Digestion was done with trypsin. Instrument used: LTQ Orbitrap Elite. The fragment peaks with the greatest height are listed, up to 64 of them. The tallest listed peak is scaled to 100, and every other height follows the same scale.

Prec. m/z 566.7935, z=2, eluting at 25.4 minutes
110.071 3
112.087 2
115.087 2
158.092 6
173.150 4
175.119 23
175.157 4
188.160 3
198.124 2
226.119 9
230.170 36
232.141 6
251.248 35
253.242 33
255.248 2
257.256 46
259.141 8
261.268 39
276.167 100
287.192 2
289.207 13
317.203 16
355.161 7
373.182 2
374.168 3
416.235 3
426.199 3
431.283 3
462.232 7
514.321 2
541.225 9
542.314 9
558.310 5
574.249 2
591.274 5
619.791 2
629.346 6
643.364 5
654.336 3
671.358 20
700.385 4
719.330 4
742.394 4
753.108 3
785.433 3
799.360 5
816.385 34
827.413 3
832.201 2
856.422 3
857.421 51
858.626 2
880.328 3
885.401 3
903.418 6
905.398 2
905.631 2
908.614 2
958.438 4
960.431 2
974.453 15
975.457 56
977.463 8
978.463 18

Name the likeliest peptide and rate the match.
(tmt)-SPQEADTR (prob. 99%)

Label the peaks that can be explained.
y1 +R at 175.119, y2 +T at 276.167, y4 +AD at 462.232, y5 +E at 591.274, y6 +Q at 719.330, y7 +P at 816.385, b1 +(tmt)-S at 317.203, b3 +PQ at 542.314, b4 +E at 671.358, b5 +A at 742.394, b6 +D at 857.421, y1-NH3 at 158.092, y2-NH3 at 259.141, y3-H2O at 373.182, y3-NH3 at 374.168, y5-NH3 at 574.249, y7-NH3 at 799.360, b4-NH3 at 654.336, a1 at 289.207, a3 at 514.321, a4 at 643.364, internal PQ-CO at 198.124, internal PQ at 226.119, internal PQE at 355.161, internal PQEA at 426.199, internal PQEAD at 541.225, immonium R-NH3 at 112.087, tag ion at 230.170

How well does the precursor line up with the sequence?
Expected m/z 566.7934; deviation +0.1 ppm.

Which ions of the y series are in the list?
y1, y2, y4, y5, y6 and y7.